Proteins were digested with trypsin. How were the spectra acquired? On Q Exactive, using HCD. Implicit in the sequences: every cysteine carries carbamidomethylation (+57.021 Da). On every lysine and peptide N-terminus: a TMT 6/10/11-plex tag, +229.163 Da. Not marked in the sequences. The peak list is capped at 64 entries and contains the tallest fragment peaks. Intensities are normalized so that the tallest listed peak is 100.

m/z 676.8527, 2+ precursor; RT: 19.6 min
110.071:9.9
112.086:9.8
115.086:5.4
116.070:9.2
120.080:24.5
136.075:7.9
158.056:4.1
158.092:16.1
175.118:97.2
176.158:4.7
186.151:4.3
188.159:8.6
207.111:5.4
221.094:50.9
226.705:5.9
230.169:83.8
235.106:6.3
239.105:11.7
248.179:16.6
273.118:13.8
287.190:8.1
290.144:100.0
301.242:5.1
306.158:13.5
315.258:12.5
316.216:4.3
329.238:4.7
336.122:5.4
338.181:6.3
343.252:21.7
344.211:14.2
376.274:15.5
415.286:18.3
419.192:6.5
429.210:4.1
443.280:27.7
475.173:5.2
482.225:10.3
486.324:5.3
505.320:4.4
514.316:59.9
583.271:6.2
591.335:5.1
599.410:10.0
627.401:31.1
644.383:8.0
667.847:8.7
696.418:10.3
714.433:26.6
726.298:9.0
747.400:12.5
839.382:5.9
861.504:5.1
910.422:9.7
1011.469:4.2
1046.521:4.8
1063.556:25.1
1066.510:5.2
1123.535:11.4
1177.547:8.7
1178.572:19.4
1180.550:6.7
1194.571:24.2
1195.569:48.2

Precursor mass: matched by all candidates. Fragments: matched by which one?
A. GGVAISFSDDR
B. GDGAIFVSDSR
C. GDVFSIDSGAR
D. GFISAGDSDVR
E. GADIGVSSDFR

Option A. The counts of b and y ions that match are 15 for A, 4 for B, 4 for C, 4 for D and 4 for E.

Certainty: almost certain
Ion assignments: Imm-R-NH3 at 112.086, Imm-F at 120.080, y1-NH3 at 158.092, y1 at 175.118, int(SF-CO) at 207.111, tag ion at 230.169, int(SF) at 235.106, y2-NH3 at 273.118, b1 at 287.190, y2 at 290.144, a2 at 316.216, b2 at 344.211, a3 at 415.286, b3 at 443.280, y4-NH3 at 475.173, a4 at 486.324, b4 at 514.316, a5 at 599.410, b5 at 627.401, precursor-H2O++ at 667.847, b6-H2O at 696.418, b6 at 714.433, y6 at 726.298, y7 at 839.382, b7 at 861.504, y8 at 910.422, b9 at 1063.556, y10 at 1066.510, b10 at 1178.572